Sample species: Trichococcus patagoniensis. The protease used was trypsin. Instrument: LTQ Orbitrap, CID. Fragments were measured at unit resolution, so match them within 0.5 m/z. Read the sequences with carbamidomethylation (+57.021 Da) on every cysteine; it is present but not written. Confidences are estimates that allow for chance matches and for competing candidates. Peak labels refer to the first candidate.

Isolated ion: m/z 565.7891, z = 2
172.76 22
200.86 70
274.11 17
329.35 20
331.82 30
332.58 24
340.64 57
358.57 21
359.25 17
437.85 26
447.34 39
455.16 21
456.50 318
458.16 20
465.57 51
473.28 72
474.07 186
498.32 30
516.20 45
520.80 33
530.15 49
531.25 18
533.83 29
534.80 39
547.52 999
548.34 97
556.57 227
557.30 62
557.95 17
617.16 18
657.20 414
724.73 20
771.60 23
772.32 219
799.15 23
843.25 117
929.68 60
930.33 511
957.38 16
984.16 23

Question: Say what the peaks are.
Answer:
657.20  y6
772.32  y7 +D
843.25  y8 +A
930.33  y9 +S
465.57  y9^2
516.20  y10^2 +T
474.07  b5
799.15  b8 +PEV
984.16  b10 +NA
456.50  y9-H2O^2
556.57  prec-H2O^2

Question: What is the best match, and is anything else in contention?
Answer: VTSADPEVNAK
Assignment confidence: near certain, 99%

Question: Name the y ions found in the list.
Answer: y6, y7, y8, y9 and y10.

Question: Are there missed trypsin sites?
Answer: Missed sites: 0.

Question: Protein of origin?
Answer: 6-phospho-beta-glucosidase (C8U37_104112, A0A2T5INR2), residues 315 to 325.

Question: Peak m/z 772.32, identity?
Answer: The peak at m/z 772.32 is y7: the last 7 residues (DPEVNAK), charge 1+.